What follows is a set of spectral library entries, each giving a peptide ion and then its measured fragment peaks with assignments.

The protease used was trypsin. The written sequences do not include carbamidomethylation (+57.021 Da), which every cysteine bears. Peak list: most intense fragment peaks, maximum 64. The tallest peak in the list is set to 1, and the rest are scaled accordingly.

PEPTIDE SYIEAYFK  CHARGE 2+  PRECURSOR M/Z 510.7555
[71.0686] 0.020
[72.0809] 0.398
[74.0600] 0.072
[77.6681] 0.014
[84.0444] 0.116 imm E-H2O
[84.0810] 0.167 imm K-NH3
[85.0366] 0.017
[86.0965] 1.000 imm L/I
[87.0553] 0.120
[90.0551] 0.037
[100.0760] 0.018
[102.0550] 0.038 imm E
[105.6963] 0.019
[110.0714] 0.023
[116.6006] 0.018
[120.0809] 0.337 imm F
[127.0868] 0.016
[129.1023] 0.147 y1-H2O
[130.0865] 0.076 y1-NH3
[135.0677] 0.028
[136.0759] 0.322 imm Y
[143.1175] 0.018
[145.0977] 0.040
[147.1127] 0.144 y1
[160.0427] 0.029
[167.0929] 0.020
[173.0920] 0.020
[173.1291] 0.102
[178.0862] 0.076
[180.6002] 0.017
[185.1656] 0.019
[199.1805] 0.023
[201.1236] 0.038
[207.1134] 0.020 int AY-CO
[210.0261] 0.149
[212.7769] 0.017
[223.1078] 0.856 a2
[228.1335] 0.028
[235.1069] 0.028 int AY
[243.1340] 0.038 int IE
[244.1647] 0.157
[249.1599] 0.031
[251.1039] 0.125 b2
[252.1038] 0.020
[254.1491] 0.028
[260.6065] 0.017
[283.1447] 0.025
[294.1821] 0.132 y2
[309.3167] 0.016
[314.1711] 0.086 int IEA
[341.1091] 0.020
[364.1507] 0.024 int EAY
[378.1429] 0.017
[382.1747] 0.023 int AYF
[391.1956] 0.032
[435.1622] 0.029
[457.2396] 0.032 y3
[528.2807] 0.067 y4
[657.3209] 0.077 y5
[759.4557] 0.027
[770.4073] 0.167 y6
Match probability: 0.99